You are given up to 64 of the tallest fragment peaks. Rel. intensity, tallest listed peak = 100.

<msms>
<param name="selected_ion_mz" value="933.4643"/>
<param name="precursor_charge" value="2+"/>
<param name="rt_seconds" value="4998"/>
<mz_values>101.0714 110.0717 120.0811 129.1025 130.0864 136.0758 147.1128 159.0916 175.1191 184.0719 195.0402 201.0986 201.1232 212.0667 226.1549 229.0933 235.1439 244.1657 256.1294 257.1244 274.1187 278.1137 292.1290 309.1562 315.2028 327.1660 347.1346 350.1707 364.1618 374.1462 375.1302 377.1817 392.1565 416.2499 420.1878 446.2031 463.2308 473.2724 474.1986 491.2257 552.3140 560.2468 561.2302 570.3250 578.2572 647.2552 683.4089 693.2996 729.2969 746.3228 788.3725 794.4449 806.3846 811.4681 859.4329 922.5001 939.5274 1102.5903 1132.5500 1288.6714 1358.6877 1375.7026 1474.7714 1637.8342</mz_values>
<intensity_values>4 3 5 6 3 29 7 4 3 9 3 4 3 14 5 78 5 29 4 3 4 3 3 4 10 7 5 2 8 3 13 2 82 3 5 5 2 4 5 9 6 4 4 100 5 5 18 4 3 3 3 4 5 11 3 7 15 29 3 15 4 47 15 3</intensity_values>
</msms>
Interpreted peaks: 101.0714 = immonium Q | 129.1025 = y1-H2O | 130.0864 = y1-NH3 | 136.0758 = immonium Y | 147.1128 = y1 | 159.0916 = immonium W | 201.0986 = a2 | 212.0667 = b2-NH3 | 226.1549 = y2-H2O | 229.0933 = b2 | 244.1657 = y2 | 256.1294 = internal PGT | 257.1244 = internal QQ | 274.1187 = internal SW | 278.1137 = internal NY | 292.1290 = internal YQ | 315.2028 = y3 | 327.1660 = internal PGTA | 350.1707 = internal YVS | 364.1618 = a3 | 374.1462 = b3-H2O | 375.1302 = b3-NH3 | 377.1817 = internal NYV | 392.1565 = b3 | 416.2499 = y4 | 420.1878 = internal YQQ | 463.2308 = a4 | 473.2724 = y5 | 474.1986 = b4-NH3 | 491.2257 = b4 | 552.3140 = y6-H2O | 560.2468 = b5-H2O | 561.2302 = b5-NH3 | 570.3250 = y6 | 578.2572 = b5 | 683.4089 = y7 | 746.3228 = b6-H2O | 794.4449 = y8-NH3 | 811.4681 = y8 | 922.5001 = y9-NH3 | 939.5274 = y9 | 1102.5903 = y10 | 1288.6714 = y11 | 1375.7026 = y12 | 1474.7714 = y13 | 1637.8342 = y14
Peptide: NNYVSWYQQLPGTAPK (confidence 99%)
Elemental formula: C86H124N22O25
Share of listed intensity explained: 90%
Taxon: Homo sapiens
Precursor neutral mass: 1864.914 Da
Order not shown by the fragments: none

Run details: The sample was sourced from Homo sapiens. Recorded for this sample: material: saliva; clinical group: healthy; fraction: 6. Method used for fragmentation: HCD.